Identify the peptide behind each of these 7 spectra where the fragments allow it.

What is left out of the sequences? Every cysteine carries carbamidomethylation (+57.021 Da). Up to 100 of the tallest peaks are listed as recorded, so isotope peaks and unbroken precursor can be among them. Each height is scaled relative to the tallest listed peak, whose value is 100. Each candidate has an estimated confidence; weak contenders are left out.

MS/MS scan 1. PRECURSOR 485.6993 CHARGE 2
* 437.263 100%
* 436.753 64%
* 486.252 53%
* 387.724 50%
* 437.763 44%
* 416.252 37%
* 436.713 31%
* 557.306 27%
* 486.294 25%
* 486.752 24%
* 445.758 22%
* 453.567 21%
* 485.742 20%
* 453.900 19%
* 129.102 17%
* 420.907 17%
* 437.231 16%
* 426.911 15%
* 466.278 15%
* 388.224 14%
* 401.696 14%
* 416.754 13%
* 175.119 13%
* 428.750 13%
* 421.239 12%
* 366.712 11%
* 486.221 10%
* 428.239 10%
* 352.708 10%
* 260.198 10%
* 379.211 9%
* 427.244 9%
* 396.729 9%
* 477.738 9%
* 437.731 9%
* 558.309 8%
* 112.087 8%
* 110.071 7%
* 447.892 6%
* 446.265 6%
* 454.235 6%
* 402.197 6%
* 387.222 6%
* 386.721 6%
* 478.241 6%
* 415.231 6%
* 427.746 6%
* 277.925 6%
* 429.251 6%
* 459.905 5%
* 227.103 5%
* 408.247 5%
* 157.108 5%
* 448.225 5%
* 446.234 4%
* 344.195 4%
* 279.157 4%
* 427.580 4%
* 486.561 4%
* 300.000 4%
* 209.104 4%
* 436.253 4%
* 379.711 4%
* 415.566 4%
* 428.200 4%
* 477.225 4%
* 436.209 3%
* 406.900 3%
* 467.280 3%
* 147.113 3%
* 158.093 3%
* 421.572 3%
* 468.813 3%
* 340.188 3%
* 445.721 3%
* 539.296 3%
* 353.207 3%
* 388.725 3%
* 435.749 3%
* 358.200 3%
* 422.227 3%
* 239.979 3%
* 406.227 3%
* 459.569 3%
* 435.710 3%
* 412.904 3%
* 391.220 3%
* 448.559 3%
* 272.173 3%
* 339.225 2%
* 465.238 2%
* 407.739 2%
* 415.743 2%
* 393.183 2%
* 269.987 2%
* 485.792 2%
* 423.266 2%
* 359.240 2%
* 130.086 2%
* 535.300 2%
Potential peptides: unknown
Neutral mass: 969.384 Da

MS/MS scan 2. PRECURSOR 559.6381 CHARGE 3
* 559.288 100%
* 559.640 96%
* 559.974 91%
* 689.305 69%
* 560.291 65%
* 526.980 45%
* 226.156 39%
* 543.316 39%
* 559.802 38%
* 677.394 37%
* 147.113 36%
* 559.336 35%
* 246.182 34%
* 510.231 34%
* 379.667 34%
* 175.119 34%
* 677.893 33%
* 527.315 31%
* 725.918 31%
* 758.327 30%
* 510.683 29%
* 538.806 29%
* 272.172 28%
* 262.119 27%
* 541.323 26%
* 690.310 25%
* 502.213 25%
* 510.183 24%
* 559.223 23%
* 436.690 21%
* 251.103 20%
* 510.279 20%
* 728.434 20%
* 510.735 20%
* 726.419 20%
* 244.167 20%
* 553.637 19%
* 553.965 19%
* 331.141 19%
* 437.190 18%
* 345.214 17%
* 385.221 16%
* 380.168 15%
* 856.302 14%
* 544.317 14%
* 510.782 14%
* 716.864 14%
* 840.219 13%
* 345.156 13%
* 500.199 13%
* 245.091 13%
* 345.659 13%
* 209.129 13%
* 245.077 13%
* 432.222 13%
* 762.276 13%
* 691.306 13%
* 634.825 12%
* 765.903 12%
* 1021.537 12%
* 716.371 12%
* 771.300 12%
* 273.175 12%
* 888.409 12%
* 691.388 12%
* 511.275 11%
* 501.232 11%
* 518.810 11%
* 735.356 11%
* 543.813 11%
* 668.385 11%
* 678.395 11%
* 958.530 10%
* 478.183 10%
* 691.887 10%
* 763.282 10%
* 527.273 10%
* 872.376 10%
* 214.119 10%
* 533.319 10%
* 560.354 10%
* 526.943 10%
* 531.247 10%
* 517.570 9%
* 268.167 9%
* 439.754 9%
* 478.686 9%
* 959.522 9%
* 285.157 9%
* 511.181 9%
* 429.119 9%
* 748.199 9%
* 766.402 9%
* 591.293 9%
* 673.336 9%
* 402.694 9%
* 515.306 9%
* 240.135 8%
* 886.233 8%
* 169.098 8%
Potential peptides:
* KPT[+79.9663]AIKTEGKPAEVK: 0.98
Error: +0.9 ppm
Neutral mass: 1675.892 Da
Fragment annotation: 147.113: y1, 209.129: b2-NH3, 226.156: b2, 246.182: y2, 518.810: b10-H3PO4++, 526.980: precursor-H3PO4+++, 527.315: precursor-H3PO4+++ 13C, 543.316: y5, 544.317: y5 13C, 553.637: precursor-H2O+++, 553.965: precursor-H2O+++ 13C, 559.640: precursor+++, 559.974: precursor+++ 13C, 591.293: b5, 677.394: y13-H3PO4++, 677.893: y13-H3PO4++ 13C, 678.395: y13-H3PO4++ 13C2, 716.371: b13++, 716.864: b13++ 13C, 725.918: y14-H3PO4++, 726.419: y14-H3PO4++ 13C, 728.434: y7, 765.903: b14++, 766.402: b14++ 13C, 958.530: y9, 959.522: y9 13C

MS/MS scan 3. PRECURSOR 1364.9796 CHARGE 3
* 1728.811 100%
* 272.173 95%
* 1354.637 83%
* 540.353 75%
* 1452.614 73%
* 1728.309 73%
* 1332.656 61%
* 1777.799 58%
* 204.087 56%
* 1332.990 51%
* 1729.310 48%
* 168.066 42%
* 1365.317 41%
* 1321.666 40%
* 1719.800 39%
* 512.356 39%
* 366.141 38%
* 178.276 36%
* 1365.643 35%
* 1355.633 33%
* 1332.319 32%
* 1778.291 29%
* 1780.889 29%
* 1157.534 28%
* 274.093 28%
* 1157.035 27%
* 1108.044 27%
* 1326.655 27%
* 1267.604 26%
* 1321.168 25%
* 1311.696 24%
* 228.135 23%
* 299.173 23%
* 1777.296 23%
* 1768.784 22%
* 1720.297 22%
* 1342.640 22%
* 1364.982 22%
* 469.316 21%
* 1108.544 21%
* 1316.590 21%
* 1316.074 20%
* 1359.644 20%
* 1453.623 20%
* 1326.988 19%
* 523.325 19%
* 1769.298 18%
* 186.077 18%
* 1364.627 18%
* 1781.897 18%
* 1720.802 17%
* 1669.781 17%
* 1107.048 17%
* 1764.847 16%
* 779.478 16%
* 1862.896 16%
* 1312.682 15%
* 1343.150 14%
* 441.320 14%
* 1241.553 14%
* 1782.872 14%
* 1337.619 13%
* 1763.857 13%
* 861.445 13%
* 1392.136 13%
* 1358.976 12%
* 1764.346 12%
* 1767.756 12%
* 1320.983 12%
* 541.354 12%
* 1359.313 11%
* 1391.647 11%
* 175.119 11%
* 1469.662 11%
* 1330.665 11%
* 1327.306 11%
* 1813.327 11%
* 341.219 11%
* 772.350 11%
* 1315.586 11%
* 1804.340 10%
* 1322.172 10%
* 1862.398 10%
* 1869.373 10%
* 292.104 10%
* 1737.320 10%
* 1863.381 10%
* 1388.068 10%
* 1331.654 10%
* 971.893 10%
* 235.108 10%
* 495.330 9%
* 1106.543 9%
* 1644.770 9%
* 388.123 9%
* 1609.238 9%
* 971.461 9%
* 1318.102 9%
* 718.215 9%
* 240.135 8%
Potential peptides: no peptide assigned
Neutral mass: 4091.917 Da

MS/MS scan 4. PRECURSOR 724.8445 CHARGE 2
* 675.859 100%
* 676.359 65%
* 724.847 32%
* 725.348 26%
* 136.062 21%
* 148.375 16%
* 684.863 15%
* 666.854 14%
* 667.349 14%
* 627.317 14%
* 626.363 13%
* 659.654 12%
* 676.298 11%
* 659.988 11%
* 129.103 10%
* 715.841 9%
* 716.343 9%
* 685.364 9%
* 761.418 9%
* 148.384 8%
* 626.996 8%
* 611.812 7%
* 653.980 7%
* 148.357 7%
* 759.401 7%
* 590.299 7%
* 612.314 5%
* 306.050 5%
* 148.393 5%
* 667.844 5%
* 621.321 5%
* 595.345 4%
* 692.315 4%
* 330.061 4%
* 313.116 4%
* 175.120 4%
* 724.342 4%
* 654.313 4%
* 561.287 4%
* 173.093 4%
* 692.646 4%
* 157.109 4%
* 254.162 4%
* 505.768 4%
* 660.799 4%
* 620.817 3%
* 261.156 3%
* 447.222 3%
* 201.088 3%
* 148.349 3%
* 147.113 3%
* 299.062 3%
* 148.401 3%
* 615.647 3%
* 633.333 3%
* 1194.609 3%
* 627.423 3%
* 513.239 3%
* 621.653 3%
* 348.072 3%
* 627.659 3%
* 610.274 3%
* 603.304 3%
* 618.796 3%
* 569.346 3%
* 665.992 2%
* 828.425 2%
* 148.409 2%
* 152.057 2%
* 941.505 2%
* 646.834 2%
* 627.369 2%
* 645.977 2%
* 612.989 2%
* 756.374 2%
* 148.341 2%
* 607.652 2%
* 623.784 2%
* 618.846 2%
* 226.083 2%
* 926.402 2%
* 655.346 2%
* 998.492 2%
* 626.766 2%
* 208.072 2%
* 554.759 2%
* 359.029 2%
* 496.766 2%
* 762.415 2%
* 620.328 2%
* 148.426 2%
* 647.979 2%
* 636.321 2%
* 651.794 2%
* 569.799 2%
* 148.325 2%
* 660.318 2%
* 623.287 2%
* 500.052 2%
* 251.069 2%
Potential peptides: unassigned
Neutral mass: 1447.674 Da

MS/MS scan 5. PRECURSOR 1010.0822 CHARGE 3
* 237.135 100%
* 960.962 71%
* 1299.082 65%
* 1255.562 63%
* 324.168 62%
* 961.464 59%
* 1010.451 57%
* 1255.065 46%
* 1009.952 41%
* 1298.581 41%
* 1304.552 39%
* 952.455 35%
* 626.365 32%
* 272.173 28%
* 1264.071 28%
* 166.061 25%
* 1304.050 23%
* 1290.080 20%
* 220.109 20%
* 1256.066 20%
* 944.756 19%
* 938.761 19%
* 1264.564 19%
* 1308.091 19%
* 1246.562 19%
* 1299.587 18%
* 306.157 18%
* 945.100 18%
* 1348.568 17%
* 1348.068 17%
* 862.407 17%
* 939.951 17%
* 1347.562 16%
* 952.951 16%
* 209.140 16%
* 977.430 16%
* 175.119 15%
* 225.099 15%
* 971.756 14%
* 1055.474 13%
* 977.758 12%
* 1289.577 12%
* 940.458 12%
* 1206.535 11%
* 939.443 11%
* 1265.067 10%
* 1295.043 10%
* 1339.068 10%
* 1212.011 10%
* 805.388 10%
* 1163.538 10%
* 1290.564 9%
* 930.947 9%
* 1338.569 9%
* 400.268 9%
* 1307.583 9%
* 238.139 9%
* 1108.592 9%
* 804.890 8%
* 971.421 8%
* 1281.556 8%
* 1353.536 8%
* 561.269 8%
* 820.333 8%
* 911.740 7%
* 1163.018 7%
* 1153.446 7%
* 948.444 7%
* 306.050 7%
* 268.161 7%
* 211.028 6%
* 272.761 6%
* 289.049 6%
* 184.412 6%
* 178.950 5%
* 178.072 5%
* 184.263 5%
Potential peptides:
* VHSPSSQSS[+79.9663]ETDQENEREQS[+79.9663]PEKPR: 0.40
* VHSPSSQS[+79.9663]SETDQENEREQS[+79.9663]PEKPR: 0.30
* VHSPSS[+79.9663]QSSETDQENEREQS[+79.9663]PEKPR: 0.10
* VHSPSSQSSET[+79.9663]DQENEREQS[+79.9663]PEKPR: 0.10
The peaks do not settle the modification site.
Neutral mass: 3027.225 Da
Fragment annotation for the leading candidate: 175.119: y1, 209.140: a2, 225.099: internal-HS, 237.135: b2, 238.139: b2 13C, 272.173: y2, 306.157: b3-H2O, 324.168: b3, 400.268: y3, 626.365: y5, 804.890: y13-H3PO4++, 805.388: y13-H3PO4++ 13C, 862.407: y14-H3PO4++, 977.430: precursor-H3PO4+++, 977.758: precursor-H3PO4+++ 13C, 1108.592: y9-H3PO4, 1153.446: y18++, 1212.011: y20-H3PO4++, 1304.050: y22-H3PO4++, 1304.552: y22-H3PO4++ 13C, 1347.562: y23-H3PO4++, 1348.068: y23-H3PO4++ 13C, 1348.568: y23-H3PO4++ 13C2

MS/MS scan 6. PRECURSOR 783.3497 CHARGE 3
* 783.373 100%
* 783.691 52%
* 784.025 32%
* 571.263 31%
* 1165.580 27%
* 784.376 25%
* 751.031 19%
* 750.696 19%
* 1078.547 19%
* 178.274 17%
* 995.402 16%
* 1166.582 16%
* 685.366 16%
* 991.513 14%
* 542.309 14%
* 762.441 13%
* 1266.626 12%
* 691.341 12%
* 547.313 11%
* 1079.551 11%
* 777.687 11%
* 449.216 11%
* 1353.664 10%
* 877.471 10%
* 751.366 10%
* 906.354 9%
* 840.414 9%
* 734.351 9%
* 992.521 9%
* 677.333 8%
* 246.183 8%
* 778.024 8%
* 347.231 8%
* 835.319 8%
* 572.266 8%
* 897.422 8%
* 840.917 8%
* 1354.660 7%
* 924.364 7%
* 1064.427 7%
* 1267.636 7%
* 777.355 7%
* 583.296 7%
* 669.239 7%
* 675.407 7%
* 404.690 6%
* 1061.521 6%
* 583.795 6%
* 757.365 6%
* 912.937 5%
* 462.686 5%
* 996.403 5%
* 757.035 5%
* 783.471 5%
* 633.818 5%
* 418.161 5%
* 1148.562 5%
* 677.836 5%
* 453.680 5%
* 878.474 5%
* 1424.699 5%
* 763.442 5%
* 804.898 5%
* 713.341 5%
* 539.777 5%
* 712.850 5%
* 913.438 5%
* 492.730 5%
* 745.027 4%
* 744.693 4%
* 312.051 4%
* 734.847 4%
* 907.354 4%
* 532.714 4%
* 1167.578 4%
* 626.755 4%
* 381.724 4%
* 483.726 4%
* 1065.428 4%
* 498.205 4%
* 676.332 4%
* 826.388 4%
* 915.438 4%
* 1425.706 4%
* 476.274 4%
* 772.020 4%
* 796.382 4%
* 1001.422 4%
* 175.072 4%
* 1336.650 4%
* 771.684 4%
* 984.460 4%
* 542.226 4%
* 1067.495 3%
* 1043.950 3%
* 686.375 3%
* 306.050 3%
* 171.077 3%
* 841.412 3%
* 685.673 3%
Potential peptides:
* SSGRNS[+79.9663]PSAASTSSNDSKAETVK: 0.95
Error: -0.7 ppm
Neutral mass: 2347.027 Da
Fragment annotation: 175.072: b2, 246.183: y2, 347.231: y3, 381.724: y7++, 418.161: b8-H2O++, 449.216: b10-H3PO4++, 453.680: b9-H2O++, 462.686: b9++, 476.274: y4, 492.730: b11-H3PO4++, 498.205: b10++, 532.714: b11-H2O++, 539.777: y10++, 547.313: y5, 571.263: b6-H3PO4, 572.266: b6-H3PO4 13C, 583.296: y11++, 583.795: y11++ 13C, 626.755: b13-H2O++, 633.818: y12++, 669.239: b6, 675.407: y6, 677.333: y13++, 677.836: y13++ 13C, 712.850: y14++, 713.341: y14++ 13C, 750.696: precursor-H3PO4+++, 751.031: precursor-H3PO4+++ 13C, 751.366: precursor-H3PO4+++ 13C2, 762.441: y7, 763.442: y7 13C, 777.355: precursor-H2O+++, 777.687: precursor-H2O+++ 13C, 778.024: precursor-H2O+++ 13C2, 826.388: b9-H3PO4, 835.319: b8-H2O, 840.414: y17++, 840.917: y17++ 13C, 841.412: y17++ 13C2, 877.471: y8, 878.474: y8 13C, 897.422: b10-H3PO4, 906.354: b9-H2O, 907.354: b9-H2O 13C, 924.364: b9, 984.460: b11-H3PO4, 991.513: y9, 992.521: y9 13C, 995.402: b10, 996.403: b10 13C, 1001.422: b20++, 1061.521: y10-NH3, 1064.427: b11-H2O, 1065.428: b11-H2O 13C, 1078.547: y10, 1079.551: y10 13C, 1148.562: y11-NH3, 1165.580: y11, 1166.582: y11 13C, 1167.578: y11 13C2, 1266.626: y12, 1267.636: y12 13C, 1353.664: y13, 1354.660: y13 13C, 1424.699: y14, 1425.706: y14 13C

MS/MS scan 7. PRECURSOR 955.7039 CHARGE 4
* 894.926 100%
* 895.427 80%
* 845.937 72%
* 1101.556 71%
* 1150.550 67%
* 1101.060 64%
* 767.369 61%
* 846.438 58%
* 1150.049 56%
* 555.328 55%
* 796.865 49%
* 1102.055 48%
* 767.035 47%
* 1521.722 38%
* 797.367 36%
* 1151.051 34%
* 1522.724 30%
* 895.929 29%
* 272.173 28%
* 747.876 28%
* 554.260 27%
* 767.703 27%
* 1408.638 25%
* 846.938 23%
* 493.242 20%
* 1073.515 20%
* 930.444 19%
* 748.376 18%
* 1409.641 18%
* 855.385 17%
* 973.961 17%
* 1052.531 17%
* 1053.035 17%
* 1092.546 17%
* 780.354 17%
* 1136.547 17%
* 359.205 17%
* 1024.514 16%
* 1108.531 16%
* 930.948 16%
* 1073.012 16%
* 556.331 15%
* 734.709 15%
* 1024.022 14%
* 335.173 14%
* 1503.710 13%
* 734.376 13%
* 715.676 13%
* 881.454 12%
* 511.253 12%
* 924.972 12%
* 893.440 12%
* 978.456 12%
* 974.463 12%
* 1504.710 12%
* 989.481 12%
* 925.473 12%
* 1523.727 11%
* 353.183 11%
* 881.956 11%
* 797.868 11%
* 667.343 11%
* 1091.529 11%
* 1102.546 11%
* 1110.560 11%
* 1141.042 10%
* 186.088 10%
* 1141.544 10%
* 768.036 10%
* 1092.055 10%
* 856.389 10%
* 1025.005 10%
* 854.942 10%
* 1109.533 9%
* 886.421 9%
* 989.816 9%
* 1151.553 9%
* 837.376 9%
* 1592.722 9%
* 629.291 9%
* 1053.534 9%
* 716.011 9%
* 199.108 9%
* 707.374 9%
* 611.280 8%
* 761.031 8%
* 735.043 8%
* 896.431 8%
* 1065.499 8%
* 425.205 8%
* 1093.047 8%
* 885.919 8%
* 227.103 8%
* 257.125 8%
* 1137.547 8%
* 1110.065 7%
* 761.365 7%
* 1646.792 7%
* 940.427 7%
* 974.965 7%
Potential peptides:
* GQASSPTPEPGVGAGDLPGPTSAPVPSGSQSGGRGS[+79.9663]PVSPR: 0.55
* GQASSPTPEPGVGAGDLPGPTSAPVPS[+79.9663]GSQSGGRGSPVSPR: 0.20
* GQASSPTPEPGVGAGDLPGPTSAPVPSGSQS[+79.9663]GGRGSPVSPR: 0.15
* GQASSPTPEPGVGAGDLPGPTSAPVPSGS[+79.9663]QSGGRGSPVSPR: 0.10
The peaks do not settle the modification site.
Neutral mass: 3818.786 Da
Fragment annotation for the leading candidate: 186.088: b2, 199.108: internal-PT, 227.103: internal-PE, 257.125: b3, 272.173: y2, 353.183: internal-PGPT, 359.205: y3, 425.205: internal-PTPE, 511.253: internal-PGPTSA, 555.328: y5, 556.331: y5 13C, 611.280: b7-H2O, 629.291: b7, 715.676: y22+++, 716.011: y22+++ 13C, 747.876: y16-H3PO4++, 748.376: y16-H3PO4++ 13C, 767.035: y24+++, 767.369: y24+++ 13C, 767.703: y24+++ 13C2, 768.036: y24+++ 13C3, 796.865: y16++, 797.367: y16++ 13C, 797.868: y16++ 13C2, 837.376: b9-H2O, 845.937: y18-H3PO4++, 846.438: y18-H3PO4++ 13C, 846.938: y18-H3PO4++ 13C2, 855.385: b9, 856.389: b9 13C, 881.454: y19-H3PO4++, 881.956: y19-H3PO4++ 13C, 885.919: y18-H2O++, 886.421: y18-NH3++, 894.926: y18++, 895.427: y18++ 13C, 895.929: y18++ 13C2, 896.431: y18++ 13C3, 924.972: y20-H3PO4++, 925.473: y20-H3PO4++ 13C, 930.444: y19++, 930.948: y19++ 13C, 973.961: y20++, 974.463: y20++ 13C, 974.965: y20++ 13C2, 1024.022: y22-H3PO4++, 1024.514: y22-H3PO4++ 13C, 1025.005: y22-H3PO4++ 13C2, 1052.531: y23-H3PO4++, 1053.035: y23-H3PO4++ 13C, 1053.534: y23-H3PO4++ 13C2, 1073.012: y22++, 1073.515: y22++ 13C, 1101.060: y24-H3PO4++, 1101.556: y24-H3PO4++ 13C, 1102.055: y24-H3PO4++ 13C2, 1102.546: y24-H3PO4++ 13C3, 1108.531: b12, 1109.533: b12 13C, 1141.042: y24-H2O++, 1141.544: y24-H2O++ 13C, 1150.049: y24++, 1150.550: y24++ 13C, 1151.051: y24++ 13C2, 1151.553: y24++ 13C3, 1408.638: b16, 1409.641: b16 13C, 1503.710: b17-H2O, 1504.710: b17-H2O 13C, 1521.722: b17, 1522.724: b17 13C, 1523.727: b17 13C2, 1592.722: y16, 1646.792: y35++

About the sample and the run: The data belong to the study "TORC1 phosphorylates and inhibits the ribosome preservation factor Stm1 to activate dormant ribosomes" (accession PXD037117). The study's record names Saccharomyces cerevisiae and Homo sapiens. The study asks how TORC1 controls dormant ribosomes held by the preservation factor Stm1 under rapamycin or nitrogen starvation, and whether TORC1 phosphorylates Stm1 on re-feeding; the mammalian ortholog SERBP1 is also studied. Data acquired on Orbitrap Fusion Lumos.